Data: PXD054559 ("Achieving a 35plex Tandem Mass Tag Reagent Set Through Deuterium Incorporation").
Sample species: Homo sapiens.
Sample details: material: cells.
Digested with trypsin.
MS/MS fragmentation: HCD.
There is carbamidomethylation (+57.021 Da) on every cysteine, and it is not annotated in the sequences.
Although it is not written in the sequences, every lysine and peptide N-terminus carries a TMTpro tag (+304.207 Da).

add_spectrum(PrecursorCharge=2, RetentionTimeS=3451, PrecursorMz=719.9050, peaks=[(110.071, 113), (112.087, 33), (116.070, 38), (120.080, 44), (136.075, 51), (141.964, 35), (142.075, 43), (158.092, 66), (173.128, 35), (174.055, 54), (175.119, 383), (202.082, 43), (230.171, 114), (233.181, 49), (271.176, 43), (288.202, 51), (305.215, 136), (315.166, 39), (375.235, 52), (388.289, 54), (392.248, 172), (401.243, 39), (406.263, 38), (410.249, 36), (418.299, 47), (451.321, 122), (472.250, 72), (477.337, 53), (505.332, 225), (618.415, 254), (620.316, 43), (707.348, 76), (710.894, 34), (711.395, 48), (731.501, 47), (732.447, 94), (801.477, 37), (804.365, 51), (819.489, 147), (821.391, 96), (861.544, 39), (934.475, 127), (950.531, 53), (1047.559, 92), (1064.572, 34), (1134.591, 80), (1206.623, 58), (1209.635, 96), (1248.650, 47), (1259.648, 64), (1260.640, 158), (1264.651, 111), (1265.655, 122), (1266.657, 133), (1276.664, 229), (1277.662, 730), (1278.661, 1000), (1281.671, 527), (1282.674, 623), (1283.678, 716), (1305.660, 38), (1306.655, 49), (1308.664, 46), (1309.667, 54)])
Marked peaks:
m/z 175.12: y(1)
m/z 288.20: y(2)
m/z 375.24: y(3)
m/z 620.32: y(5)
m/z 707.35: y(6)
m/z 821.39: y(7)
m/z 934.48: y(8)
m/z 1047.56: y(9)
m/z 392.25: b(1)
m/z 505.33: b(2)
m/z 618.42: b(3)
m/z 819.49: b(5)
m/z 950.53: b(6)
m/z 1064.57: b(7)
m/z 158.09: y(1)-NH3
m/z 271.18: y(2)-NH3
m/z 472.25: y(4)-NH3
m/z 804.37: y(7)-NH3
m/z 801.48: b(5)-H2O
m/z 477.34: a(2)
m/z 710.89: p-H2O++
m/z 711.40: p-NH3++
m/z 315.17: int LNS
m/z 112.09: immonium R-NH3
m/z 305.22: cleaved tag
Match: SILNSMNSLR (confidence 99%)
Chemical formula: C54[13C]7H108N16[15N]2O19S
Calculated monoisotopic mass: 1437.7934 Da
Precursor error: +1.4 ppm
Explained intensity: 29%
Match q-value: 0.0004
Organism: Homo sapiens
Neutral mass: 1437.795 Da
Residues whose order the peaks leave open: none